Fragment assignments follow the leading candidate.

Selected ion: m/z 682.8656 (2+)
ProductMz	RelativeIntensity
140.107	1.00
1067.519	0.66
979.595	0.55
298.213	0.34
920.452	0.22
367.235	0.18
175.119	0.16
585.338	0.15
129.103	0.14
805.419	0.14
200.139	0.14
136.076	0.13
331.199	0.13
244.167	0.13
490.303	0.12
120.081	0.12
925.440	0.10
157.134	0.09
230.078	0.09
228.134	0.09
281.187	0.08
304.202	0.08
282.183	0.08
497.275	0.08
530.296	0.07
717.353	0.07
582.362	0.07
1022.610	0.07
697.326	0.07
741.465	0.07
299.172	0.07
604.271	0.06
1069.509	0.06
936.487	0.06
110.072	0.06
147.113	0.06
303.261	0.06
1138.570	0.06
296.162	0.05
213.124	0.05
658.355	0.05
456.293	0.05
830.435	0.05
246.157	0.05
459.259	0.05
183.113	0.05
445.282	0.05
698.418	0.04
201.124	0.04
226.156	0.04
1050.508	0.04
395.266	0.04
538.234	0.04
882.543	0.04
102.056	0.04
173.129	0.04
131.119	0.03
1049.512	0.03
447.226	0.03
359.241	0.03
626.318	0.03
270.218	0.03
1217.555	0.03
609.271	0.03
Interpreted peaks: [(147.11, "y1 +K"), (244.17, "y2 +P"), (331.20, "y3 +S"), (459.26, "y4 +Q"), (530.30, "y5 +A"), (658.36, "y6 +Q"), (805.42, "y7 +F"), (920.45, "y8 +D"), (1067.52, "y9 +F"), (626.32, "y10++ +K(+56.03)"), (298.21, "b2 +LK(+56.03)"), (445.28, "b3 +F"), (129.10, "y1-H2O"), (226.16, "y2-H2O"), (1049.51, "y9-H2O"), (281.19, "b2-NH3"), (270.22, "a2"), (447.23, "int(K(+56.03)FD)"), (538.23, "int(FDFQ)"), (120.08, "imm F"), (1050.51, "y9-H2O 13C")]
Ranked matches:
1. LK(+56.03)FDFQAQSPK: strong, 90%
Molecular formula: C64H97N15O18 | Calculated monoisotopic mass: 1363.7136 Da | Error: +2.2 ppm | Matched intensity: 36% | Bond coverage: 10 of 10 | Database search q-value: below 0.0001 | Source protein: Vinexin (SORBS3, O60504) | Protein positions: 387-397 | Taxon: Homo sapiens

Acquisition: Material from Homo sapiens was analysed. Total extracts run on SDS-PAGE; histone and SNAP-H3.3 bands excised, propionylated, trypsin digested, C8 StageTip cleaned; C18 nanoLC 50-min gradient, Q Exactive HF DDA top10. Conditions of this sample: strain: U2OS; material: cells (histone gel bands from total extract). Protease used: trypsin. Setup: Q Exactive HF, HCD.